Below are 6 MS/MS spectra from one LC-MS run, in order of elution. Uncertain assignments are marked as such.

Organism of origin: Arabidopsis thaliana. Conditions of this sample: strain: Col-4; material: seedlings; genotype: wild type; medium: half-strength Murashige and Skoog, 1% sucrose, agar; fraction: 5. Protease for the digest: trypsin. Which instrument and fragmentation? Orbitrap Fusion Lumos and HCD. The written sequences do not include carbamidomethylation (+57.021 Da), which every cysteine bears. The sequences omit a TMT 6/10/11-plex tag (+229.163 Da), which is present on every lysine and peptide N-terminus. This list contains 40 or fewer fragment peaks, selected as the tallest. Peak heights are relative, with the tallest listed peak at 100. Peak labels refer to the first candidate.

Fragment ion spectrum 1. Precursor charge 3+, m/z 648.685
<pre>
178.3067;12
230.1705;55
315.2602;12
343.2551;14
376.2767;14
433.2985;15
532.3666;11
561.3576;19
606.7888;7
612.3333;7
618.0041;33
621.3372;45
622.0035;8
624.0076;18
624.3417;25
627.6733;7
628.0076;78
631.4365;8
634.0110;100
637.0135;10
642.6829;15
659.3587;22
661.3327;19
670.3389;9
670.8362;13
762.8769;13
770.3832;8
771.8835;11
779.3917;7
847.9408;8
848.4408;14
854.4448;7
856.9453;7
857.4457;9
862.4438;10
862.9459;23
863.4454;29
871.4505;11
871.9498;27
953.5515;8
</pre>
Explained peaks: [(230.1705, "cleaved tag"), (315.2602, "a_1"), (343.2551, "b_1"), (376.2767, "y_1"), (433.2985, "y_2"), (532.3666, "y_3"), (606.7888, "b_10^2+"), (631.4365, "y_4"), (642.6829, "precursor-18^3+")]
Sequence: LSGGDHIHAGTVVGK and a calcium ion in place of two protons (+37.947 Da), position not fixed by the fragments
Confidence in the match: 40%
Other contenders: none of these - 60%

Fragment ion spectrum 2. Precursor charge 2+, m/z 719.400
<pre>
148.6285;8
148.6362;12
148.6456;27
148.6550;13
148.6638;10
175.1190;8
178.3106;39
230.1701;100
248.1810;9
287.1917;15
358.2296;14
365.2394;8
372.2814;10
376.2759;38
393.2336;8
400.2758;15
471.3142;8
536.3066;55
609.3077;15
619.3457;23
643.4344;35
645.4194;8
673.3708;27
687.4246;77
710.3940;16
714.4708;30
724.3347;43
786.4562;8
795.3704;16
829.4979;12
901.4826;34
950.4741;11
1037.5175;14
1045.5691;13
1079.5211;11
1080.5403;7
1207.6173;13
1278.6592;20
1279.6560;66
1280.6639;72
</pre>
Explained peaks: [(230.1701, "cleaved tag"), (287.1917, "b_1"), (372.2814, "a_2"), (376.2759, "y_1"), (400.2758, "b_2"), (536.3066, "y_2"), (673.3708, "b_5"), (786.4562, "b_6"), (901.4826, "b_7"), (950.4741, "y_6"), (1037.5175, "y_7")]
Sequence: GLSGEIDCK selected as M+1
Confidence in the match: 99%
Formula: C55[13C]8H107N13[15N]2O20S | Calculated mass: 1435.7747 Da

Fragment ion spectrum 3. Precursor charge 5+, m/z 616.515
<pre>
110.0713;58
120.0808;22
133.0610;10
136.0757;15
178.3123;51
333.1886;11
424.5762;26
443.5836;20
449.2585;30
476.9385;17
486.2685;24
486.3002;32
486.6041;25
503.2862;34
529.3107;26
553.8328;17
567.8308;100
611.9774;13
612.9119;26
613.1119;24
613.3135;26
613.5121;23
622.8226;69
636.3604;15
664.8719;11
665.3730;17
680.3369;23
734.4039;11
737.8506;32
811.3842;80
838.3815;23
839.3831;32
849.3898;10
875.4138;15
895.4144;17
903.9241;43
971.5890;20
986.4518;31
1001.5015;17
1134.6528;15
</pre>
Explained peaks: [(110.0713, "imm. H"), (120.0808, "imm. F"), (136.0757, "imm. Y"), (333.1886, "y_3"), (424.5762, "b_8^3+"), (443.5836, "b_9^3+"), (486.2685, "b_10^3+"), (486.3002, "b_6^2+"), (486.6041, "b_10^3+ 13C"), (529.3107, "y_5"), (567.8308, "b_7^2+"), (611.9774, "b_13^3+"), (612.9119, "precursor-17^5+"), (613.1119, "precursor-17^5+ 13C"), (613.3135, "precursor-17^5+ 13C2"), (613.5121, "precursor-17^5+ 13C3"), (622.8226, "y_12^2+"), (636.3604, "b_8^2+"), (664.8719, "b_9^2+"), (665.3730, "b_9^2+ 13C"), (680.3369, "y_13^2+"), (737.8506, "y_14^2+"), (811.3842, "y_15^2+"), (875.4138, "y_16^2+"), (895.4144, "y_17-17^2+"), (903.9241, "y_17^2+"), (971.5890, "b_6"), (1001.5015, "y_10"), (1134.6528, "b_7")]
Sequence: RPFELVYHGQFDDSRPSSNSPVTGR selected as M+1
Confidence in the match: 90%
Formula: C132[13C]4H206N39[15N]O42 | Calculated mass: 3076.5318 Da

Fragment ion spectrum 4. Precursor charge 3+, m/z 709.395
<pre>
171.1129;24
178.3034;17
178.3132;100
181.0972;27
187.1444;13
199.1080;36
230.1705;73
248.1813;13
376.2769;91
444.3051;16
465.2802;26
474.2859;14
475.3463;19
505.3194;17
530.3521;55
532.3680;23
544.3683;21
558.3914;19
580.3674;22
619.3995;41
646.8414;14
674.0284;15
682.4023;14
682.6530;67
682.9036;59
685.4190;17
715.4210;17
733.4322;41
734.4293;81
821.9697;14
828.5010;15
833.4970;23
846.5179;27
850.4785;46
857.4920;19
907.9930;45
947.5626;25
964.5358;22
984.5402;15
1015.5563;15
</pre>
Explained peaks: [(230.1705, "cleaved tag"), (376.2769, "y_1"), (444.3051, "b_2"), (475.3463, "y_2"), (532.3680, "y_3"), (619.3995, "y_4"), (715.4210, "b_5-18"), (733.4322, "b_5"), (734.4293, "y_5"), (828.5010, "b_6-18"), (833.4970, "y_6"), (846.5179, "b_6"), (947.5626, "b_7")]
Sequence: TITSTITANCVDSGVK selected as M+1
Confidence in the match: 99%
Formula: C84[13C]8H159N21[15N]2O31S | Calculated mass: 2124.1502 Da

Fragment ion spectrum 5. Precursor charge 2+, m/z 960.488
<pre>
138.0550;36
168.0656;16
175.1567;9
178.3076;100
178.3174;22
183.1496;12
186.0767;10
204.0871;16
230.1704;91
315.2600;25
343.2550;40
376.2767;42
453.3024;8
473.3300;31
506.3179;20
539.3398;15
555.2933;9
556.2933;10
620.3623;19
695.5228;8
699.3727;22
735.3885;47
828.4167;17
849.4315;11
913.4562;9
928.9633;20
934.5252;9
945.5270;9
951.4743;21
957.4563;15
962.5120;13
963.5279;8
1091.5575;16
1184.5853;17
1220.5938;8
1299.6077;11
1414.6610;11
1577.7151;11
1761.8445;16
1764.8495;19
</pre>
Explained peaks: [(230.1704, "cleaved tag"), (315.2600, "a_1"), (343.2550, "b_1"), (376.2767, "y_1"), (506.3179, "b_2"), (539.3398, "y_2"), (620.3623, "b_3"), (699.3727, "y_3"), (735.3885, "b_4"), (828.4167, "y_4"), (849.4315, "b_5"), (934.5252, "a_6"), (951.4743, "precursor-17^2+"), (957.4563, "y_5"), (962.5120, "b_6"), (1091.5575, "b_7"), (1184.5853, "y_7"), (1220.5938, "b_8"), (1299.6077, "y_8")]
Sequence: LYNDNLEECYK selected as M+1
Confidence in the match: 99%
Formula: C79[13C]8H133N17[15N]2O27S | Calculated mass: 1917.9548 Da

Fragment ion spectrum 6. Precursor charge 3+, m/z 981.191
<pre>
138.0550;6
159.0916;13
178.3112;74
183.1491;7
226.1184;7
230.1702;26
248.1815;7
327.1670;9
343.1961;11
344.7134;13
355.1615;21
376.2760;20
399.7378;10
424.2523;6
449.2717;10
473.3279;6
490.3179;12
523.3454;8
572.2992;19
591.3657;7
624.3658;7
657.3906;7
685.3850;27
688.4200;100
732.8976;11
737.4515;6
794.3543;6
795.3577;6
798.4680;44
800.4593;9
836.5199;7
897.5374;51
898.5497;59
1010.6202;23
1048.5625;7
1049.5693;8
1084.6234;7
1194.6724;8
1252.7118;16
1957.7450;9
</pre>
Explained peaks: [(230.1702, "cleaved tag"), (376.2760, "y_1"), (424.2523, "b_2"), (523.3454, "y_2"), (624.3658, "b_4"), (737.4515, "b_5"), (800.4593, "y_4"), (836.5199, "b_6"), (1048.5625, "y_6"), (1049.5693, "y_6 13C")]
Sequence: GHLSLVNTNVDDNPSVTFNYFK selected as M+2
Confidence in the match: 85%
Other contenders: none of these - 15%
Formula: C127[13C]8H205N31[15N]2O40 | Calculated mass: 2938.5231 Da